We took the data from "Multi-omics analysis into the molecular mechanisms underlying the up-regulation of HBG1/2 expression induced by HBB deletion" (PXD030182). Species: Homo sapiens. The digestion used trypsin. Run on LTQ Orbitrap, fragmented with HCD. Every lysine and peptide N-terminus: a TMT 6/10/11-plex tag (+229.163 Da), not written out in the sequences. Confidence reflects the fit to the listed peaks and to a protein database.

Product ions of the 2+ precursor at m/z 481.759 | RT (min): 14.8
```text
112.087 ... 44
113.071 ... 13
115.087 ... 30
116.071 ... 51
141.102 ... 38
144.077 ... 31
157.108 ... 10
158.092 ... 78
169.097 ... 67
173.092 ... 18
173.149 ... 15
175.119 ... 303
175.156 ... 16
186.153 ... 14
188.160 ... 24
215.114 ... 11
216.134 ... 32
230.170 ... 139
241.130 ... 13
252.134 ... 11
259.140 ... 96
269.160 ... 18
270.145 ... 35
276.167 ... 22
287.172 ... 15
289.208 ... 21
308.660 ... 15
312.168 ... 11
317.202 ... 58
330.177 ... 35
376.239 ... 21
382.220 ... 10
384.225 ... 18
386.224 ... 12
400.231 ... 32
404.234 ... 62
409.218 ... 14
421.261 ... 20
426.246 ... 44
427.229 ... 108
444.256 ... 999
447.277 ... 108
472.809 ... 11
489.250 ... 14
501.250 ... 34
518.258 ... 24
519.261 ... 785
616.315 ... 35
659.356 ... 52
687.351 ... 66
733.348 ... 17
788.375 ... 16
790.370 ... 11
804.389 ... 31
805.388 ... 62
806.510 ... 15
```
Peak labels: 112.09 -> Imm-R-NH3; 141.10 -> int. PA-CO; 157.11 -> y1-H2O; 158.09 -> y1-NH3; 169.10 -> int. PA; 173.09 -> int. AT; 175.12 -> y1; 230.17 -> intact tag; 252.13 -> int. PAT-H2O; 259.14 -> y2-NH3; 270.15 -> int. PAT; 276.17 -> y2; 289.21 -> a1; 317.20 -> b1; 330.18 -> y3-NH3; 376.24 -> a2; 386.22 -> b2-H2O; 404.23 -> b2; 426.25 -> y4-H2O; 427.23 -> y4-NH3; 444.26 -> y4; 501.25 -> b3-H2O; 519.26 -> b3; 616.32 -> b4; 659.36 -> a5; 687.35 -> b5
Potential peptides:
1) SSDPATR, 99%
Matched intensity: 82%
Bonds covered: 6 of 6
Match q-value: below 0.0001
Source protein: DNA replication ATP-dependent helicase/nuclease DNA2 (DNA2, P51530)
Protein's organism: Homo sapiens
Neutral mass: 961.503 Da